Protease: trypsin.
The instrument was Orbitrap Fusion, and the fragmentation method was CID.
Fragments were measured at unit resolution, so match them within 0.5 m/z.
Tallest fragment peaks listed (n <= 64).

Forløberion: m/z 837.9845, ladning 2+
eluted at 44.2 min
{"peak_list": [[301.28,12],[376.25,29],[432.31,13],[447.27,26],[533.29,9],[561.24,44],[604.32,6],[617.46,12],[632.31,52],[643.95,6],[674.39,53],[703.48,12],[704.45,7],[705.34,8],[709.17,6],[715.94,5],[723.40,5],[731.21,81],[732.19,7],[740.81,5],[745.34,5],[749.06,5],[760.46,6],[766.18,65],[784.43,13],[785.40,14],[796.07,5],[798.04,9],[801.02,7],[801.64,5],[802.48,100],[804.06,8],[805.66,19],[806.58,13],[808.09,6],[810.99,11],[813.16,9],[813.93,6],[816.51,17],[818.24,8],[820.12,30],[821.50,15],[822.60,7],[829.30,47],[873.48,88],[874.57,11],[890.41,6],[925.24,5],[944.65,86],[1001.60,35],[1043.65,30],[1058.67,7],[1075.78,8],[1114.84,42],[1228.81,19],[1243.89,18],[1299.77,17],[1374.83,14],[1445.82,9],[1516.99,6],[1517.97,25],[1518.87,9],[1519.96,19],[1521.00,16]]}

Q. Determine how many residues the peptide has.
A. It contains 12 residues.

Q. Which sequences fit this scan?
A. [+229.1629]-AMEAVAAQGK[+42.0106]AK[+229.1629]
Posterior probability: 99%
Could also be: none close

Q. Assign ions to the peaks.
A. 802.48 -> y5 or b6; 873.48 -> y6 or b7; 944.65 -> y7; 731.21 -> b5; 674.39 -> y4; 632.31 -> b4; 829.30 -> parent-H2O²⁺; 561.24 -> b3; 1114.84 -> y9; 1001.60 -> b8; 1043.65 -> y8; 376.25 -> y1; 447.27 -> y2; 1228.81 -> b10; 1243.89 -> y10; 1299.77 -> b11; 1374.83 -> y11; 432.31 -> b2; 784.43 -> b6-H2O or y5-H2O; 301.28 -> b1; 703.48 -> a5; 617.46 -> y3; 533.29 -> a3; 732.19 -> b5 13C; 1058.67 -> b9; 604.32 -> a4

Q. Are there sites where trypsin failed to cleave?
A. There are none.